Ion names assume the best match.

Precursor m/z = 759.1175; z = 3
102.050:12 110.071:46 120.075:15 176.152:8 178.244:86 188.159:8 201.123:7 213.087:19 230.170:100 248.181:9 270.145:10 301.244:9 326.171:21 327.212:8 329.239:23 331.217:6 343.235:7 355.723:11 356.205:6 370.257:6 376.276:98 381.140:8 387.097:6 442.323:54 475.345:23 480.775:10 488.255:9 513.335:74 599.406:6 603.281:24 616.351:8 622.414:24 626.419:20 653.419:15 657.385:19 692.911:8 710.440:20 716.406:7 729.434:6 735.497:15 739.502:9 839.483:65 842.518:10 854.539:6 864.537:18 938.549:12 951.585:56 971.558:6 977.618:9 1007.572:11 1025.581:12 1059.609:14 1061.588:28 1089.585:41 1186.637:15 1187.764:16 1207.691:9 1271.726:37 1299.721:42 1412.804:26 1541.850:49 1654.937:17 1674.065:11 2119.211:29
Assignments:
| m/z | ion |
|---|---|
| 376.28 | y1 +K[TMT6plex] |
| 513.34 | y2 +H |
| 626.42 | y3 +I |
| 739.50 | y4 +L |
| 370.26 | y4(2+) |
| 951.59 | y6 +PD |
| 329.24 | b1 +[TMT6plex]-V |
| 442.32 | b2 +L |
| 653.42 | b4 +PN |
| 710.44 | b5 +G |
| 839.48 | b6 +E |
| 938.55 | b7 +V |
| 1025.58 | b8 +S |
| 1007.57 | b8-H2O |
| 1207.69 | b10-H2O |
| 301.24 | a1 |
| 326.17 | int(PDL) |
| 110.07 | imm H |
| 230.17 | tag ion |
Assignment: [TMT6plex]-VLPNGEVSLSVPDLIHK[TMT6plex]
Confidence: 0.99
Modified residues: a TMT 6/10/11-plex tag on the N-terminus and a TMT 6/10/11-plex tag on K17 | Error: -2.0 ppm | Matched intensity: 47% | From protein: Uncharacterized protein C1orf226 (C1orf226, A1L170) | Organism: Homo sapiens | Precursor neutral mass: 2274.331 Da

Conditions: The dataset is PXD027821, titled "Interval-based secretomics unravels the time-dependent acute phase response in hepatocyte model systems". Origin (species): Homo sapiens. Experimental condition: material: secretome (cell culture supernatant). The proteins had been digested by trypsin. MS/MS acquired on Q Exactive.